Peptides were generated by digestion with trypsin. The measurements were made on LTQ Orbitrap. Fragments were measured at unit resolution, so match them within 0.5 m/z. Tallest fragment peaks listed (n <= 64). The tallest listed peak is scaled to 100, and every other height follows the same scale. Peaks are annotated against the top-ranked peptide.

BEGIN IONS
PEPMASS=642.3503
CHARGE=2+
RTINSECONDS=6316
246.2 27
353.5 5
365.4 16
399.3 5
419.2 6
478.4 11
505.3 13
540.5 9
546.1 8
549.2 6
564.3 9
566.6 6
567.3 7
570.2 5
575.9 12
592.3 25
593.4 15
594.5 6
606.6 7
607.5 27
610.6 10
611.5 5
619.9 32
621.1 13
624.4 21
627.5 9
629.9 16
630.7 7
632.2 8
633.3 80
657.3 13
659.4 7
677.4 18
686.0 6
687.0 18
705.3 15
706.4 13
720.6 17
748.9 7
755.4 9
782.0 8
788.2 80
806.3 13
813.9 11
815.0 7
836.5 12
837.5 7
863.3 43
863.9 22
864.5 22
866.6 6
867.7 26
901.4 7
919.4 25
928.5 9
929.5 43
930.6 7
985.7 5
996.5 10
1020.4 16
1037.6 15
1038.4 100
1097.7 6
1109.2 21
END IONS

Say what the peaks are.
y3: 365.4
b4-H2O: 399.3
y4: 478.4
b5: 564.3
y5: 607.5
parent-H2O 2+: 633.3
b6-H2O: 659.4
b6: 677.4
y6: 720.6
b7: 806.3
y7: 867.7
b8-H2O: 901.4
b8: 919.4
y8: 996.5
y9: 1097.7

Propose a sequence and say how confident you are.
DATEFIEILAR[Label:13C(6)], probability 99%